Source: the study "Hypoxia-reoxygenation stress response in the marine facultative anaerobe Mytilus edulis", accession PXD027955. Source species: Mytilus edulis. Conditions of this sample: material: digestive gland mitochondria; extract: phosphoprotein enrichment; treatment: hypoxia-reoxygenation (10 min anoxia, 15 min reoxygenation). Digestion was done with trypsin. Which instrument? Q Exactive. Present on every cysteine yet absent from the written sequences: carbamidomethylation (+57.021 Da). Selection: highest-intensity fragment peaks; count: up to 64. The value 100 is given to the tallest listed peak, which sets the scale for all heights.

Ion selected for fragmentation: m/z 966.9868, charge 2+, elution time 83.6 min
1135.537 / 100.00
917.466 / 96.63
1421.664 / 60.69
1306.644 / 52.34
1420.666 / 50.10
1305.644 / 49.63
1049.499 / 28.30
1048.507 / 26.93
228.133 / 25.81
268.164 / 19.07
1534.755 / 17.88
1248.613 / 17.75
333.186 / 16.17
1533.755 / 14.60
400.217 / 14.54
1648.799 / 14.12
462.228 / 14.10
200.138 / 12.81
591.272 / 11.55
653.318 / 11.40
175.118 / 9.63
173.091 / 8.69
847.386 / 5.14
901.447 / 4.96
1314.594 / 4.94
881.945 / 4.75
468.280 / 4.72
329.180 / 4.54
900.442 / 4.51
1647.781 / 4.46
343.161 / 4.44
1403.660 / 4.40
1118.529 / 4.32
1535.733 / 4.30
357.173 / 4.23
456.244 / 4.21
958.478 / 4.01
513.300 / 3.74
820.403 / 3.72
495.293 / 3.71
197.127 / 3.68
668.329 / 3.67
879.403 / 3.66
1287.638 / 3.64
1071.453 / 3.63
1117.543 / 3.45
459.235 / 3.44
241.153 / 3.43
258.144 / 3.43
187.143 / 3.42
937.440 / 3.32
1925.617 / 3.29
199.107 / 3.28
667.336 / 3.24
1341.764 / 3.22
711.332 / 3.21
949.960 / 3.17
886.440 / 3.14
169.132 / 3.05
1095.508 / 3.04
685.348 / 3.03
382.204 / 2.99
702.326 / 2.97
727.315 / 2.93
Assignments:
ion	m/z
b_2	173.091
y_1	175.118
PT internal	199.107
LN-28 internal	200.138
LN internal	228.133
KE internal	258.144
b_3-18	268.164
TLN internal	329.180
y_3	333.186
NLD internal	343.161
b_4-18	382.204
b_4	400.217
LNLD internal	456.244
y_4	462.228
b_5-18	495.293
b_5	513.300
y_5	591.272
y_12^2+	653.318
b_7-18	667.336
b_7-17	668.329
b_7	685.348
y_13-17^2+	702.326
y_7	820.403
y_8-17	900.442
y_8-17 iso1	901.447
y_8	917.466
p-17^2+	958.478
y_9	1048.507
y_10-18	1117.543
y_10	1135.537
y_11	1248.613
y_12-18	1287.638
y_12	1305.644
y_12 iso1	1306.644
y_13-17	1403.660
y_13	1420.666
y_13 iso1	1421.664
y_14	1533.755
y_14 iso1	1534.755
y_15	1647.781
Proposed sequence: ATLNLDGISMPTKEEGTR [near certain]
Modifications: none | Precursor mass error: -1.7 ppm | Share of listed intensity explained: 85% | Bonds covered: 14 of 17 | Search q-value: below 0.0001 | Protein: DUOX (MEDL_49121, A0A8S3TS27)